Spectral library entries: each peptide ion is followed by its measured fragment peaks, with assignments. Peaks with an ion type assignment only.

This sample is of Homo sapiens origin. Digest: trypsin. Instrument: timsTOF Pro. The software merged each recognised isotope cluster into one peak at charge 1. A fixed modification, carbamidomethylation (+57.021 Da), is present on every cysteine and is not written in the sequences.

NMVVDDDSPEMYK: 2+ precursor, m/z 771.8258
1297.565:425 = y11, 1198.499:999 = y10, 1180.492:31 = y10-H2O, 1099.429:905 = y9, 1081.416:21 = y9-H2O, 984.400:304 = y8, 869.369:152 = y7, 754.345:322 = y6
667.313:302 = y5, 570.261:23 = y4, 521.206:26 = int(PEMY), 444.226:52 = b4, 441.217:76 = y3, 433.118:19 = int(DDDS), 358.141:18 = int(PEM), 345.158:540 = b3
328.131:37 = b3-NH3, 317.164:20 = a3, 310.175:72 = y2, 246.089:160 = b2, 218.094:68 = a2
How sure: 99%

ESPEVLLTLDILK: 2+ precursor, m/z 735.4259
1305.738:34 = b12-H2O, 1253.776:999 = y11, 1235.759:71 = y11-H2O, 1027.675:210 = y9, 928.611:726 = y8, 815.526:576 = y7, 702.441:321 = y6, 637.323:98 = b6-H2O
601.393:66 = y5, 552.338:41 = int(PEVLL), 542.245:70 = b5, 524.236:275 = b5-H2O, 488.310:44 = y4, 443.178:42 = b4, 425.165:158 = b4-H2O, 413.205:48 = int(SPEV)
330.166:65 = int(TLD), 227.103:42 = int(PE)
How sure: 99%

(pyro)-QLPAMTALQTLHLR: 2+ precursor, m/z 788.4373
1351.755:750 = y12, 1254.698:160 = y11, 1183.673:306 = y10, 1052.624:999 = y9, 1035.614:179 = y9-NH3, 951.577:781 = y8, 880.537:574 = y7, 779.426:83 = parent-H2O++
767.451:668 = y6, 750.426:97 = y6-NH3, 678.330:264 = b7-H2O, 667.864:79 = y12-NH3++, 639.395:573 = y5, 625.301:331 = b6, 607.289:235 = b6-H2O, 592.331:47 = y10++
538.342:162 = y4, 524.255:105 = b5, 472.218:87 = int(PAMTA), 425.255:356 = y3, 393.210:471 = b4, 322.174:465 = b3, 288.201:137 = y2
How sure: 99%

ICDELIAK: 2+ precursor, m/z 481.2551
848.418:999 = y7, 688.394:300 = y6, 670.374:40 = y6-H2O, 631.279:100 = b5, 603.282:84 = a5, 518.190:150 = b4, 472.247:55 = parent-H2O++, 444.311:52 = y4
405.107:260 = int(CDE), 389.149:63 = b3, 358.159:194 = int(DEL), 274.126:40 = b2, 218.147:20 = y2
How sure: 98%